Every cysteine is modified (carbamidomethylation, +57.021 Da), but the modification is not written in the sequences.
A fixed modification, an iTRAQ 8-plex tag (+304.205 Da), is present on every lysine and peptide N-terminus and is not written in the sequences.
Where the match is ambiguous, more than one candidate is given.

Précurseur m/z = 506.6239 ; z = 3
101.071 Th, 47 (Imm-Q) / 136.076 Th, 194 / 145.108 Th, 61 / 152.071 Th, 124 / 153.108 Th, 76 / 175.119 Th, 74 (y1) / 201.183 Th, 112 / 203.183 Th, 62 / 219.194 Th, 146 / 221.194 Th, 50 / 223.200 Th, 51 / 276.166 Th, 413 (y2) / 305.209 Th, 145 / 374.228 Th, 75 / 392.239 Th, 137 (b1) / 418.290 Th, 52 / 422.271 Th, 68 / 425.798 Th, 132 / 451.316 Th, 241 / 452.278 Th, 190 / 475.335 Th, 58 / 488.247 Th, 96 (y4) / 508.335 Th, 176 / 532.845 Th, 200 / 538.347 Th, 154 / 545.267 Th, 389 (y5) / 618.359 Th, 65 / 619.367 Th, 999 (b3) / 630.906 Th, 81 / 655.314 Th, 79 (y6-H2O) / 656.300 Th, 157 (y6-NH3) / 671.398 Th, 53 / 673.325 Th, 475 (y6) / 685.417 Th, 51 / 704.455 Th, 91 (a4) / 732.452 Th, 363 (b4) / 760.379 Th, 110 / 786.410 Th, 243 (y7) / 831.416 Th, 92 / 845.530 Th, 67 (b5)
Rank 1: SLNILQGPDTR (prob. 99%)
Chemical formula: C58[13C]7H112N19[15N]O21
Theoretical neutral mass: 1516.8516 Da
Mass error: -1.1 ppm
Explained intensity: 56%
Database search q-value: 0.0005
Protein: PAS domain-containing protein (PTTT1_LOCUS31303, A0A8J9X6F4)
Protein's organism: Phaeodactylum tricornutum
Precursor neutral mass: 1516.850 Da
Order taken from the database: L2-N3, P8-D9

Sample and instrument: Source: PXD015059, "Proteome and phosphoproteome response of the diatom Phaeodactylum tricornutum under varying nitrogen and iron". The material is from Phaeodactylum tricornutum. Conditions of this sample: material: cells. Digestion: trypsin. What were the spectra measured on? LTQ Orbitrap Velos.